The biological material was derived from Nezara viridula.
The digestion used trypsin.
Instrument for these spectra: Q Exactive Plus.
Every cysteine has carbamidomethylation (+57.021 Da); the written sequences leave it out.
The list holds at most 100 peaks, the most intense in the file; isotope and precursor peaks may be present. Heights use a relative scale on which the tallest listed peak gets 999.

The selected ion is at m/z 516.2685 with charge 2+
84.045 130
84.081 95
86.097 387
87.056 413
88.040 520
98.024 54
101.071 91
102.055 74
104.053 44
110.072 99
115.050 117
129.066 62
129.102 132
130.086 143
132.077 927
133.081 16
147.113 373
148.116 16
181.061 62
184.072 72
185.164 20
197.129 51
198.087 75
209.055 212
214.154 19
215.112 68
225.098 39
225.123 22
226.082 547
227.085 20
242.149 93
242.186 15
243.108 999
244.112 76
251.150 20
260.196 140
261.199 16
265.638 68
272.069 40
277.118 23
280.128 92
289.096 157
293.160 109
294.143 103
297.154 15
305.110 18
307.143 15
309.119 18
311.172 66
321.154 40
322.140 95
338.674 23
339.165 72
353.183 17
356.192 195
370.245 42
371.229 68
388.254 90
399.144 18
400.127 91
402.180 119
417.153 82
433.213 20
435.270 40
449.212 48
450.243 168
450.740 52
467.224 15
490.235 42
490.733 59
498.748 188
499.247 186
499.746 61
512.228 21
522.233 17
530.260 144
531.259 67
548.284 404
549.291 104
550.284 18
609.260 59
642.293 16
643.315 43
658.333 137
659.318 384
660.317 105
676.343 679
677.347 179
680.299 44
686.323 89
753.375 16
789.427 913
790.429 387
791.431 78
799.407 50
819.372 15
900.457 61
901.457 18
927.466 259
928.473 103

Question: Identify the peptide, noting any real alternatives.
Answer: NQIQCQIK
Confidence: 99%

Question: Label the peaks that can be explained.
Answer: y1 +K (147.113), y2 +I (260.196), y3 +Q (388.254), y4 +C (548.284), y5 +Q (676.343), y5^2+ (338.674), y6 +I (789.427), b2 +NQ (243.108), b3 +I (356.192), y1-H2O (129.102), y1-NH3 (130.086), y2-H2O (242.186), y3-H2O (370.245), y3-NH3 (371.229), y5-NH3 (659.318), y7-NH3 (900.457), b2-H2O (225.098), b2-NH3 (226.082), b3-NH3 (339.165), b4-NH3 (467.224), a1 (87.056), a2 (215.112), int. QI-CO (214.154), int. QI (242.149), int. QC (289.096), int. IQC (402.180), int. QCQ (417.153), Imm-Q-NH3 (84.045), Imm-K-NH3 (84.081), Imm-L/I (86.097), Imm-Q (101.071), y1 isotope (148.116), b2-NH3 isotope (227.085), b2 isotope (244.112), y2 isotope (261.199), y4 isotope (549.291), y5-NH3 isotope (660.317), y5 isotope (677.347), y6 isotope (790.429), y6 2nd isotope (791.431), y7-NH3 isotope (901.457)